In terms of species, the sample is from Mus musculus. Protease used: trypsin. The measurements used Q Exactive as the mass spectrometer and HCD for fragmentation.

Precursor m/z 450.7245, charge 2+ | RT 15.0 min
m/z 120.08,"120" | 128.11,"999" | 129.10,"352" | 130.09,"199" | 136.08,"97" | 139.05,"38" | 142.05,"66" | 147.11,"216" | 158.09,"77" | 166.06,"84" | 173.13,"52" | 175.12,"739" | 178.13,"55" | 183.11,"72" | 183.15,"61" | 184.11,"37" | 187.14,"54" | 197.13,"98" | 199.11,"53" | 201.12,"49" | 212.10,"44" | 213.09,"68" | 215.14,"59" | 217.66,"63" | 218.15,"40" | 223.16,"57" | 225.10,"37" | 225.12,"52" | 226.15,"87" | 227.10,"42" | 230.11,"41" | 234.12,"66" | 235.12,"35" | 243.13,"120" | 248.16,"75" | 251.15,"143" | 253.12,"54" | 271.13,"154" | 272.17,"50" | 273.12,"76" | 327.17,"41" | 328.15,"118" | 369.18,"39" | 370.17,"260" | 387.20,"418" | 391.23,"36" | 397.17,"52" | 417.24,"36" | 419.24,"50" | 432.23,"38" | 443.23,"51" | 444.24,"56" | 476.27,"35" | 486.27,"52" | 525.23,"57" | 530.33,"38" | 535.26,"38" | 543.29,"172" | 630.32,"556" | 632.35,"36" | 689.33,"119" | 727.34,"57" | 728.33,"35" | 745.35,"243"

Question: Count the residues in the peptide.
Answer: Residues: 8.

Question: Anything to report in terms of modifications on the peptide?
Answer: Yes. Mods: acetylation on the N-terminus.

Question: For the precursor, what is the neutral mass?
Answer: Taking the proton mass 1.00728 off the m/z and then multiplying by 2 gives 899.434 Da.

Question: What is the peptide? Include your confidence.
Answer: (+42.01)-LDSGVPDR
Assignment confidence: 90%

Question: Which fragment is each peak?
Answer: 128.11 is a1; 175.12 is y1; 630.32 is y6; 387.20 is y3; 370.17 is y3-NH3; 745.35 is y7; 543.29 is y5; 271.13 is b2; 243.13 is a2; 197.13 is int VP; 158.09 is y1-NH3; 273.12 is y2-NH3; 213.09 is int PD; 727.34 is y7-H2O; 253.12 is b2-H2O; 486.27 is y4; 397.17 is b4-H2O; 369.18 is int GVPD

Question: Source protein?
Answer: Ig-like domain-containing protein (I6L998), residues 79 to 86; number of other genes with the same peptide: 4.

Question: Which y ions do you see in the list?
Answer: y1, y3, y4, y5, y6 and y7.

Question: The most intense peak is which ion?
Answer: m/z 128.11, ion a1, the first residue (L), charge 1+, minus CO.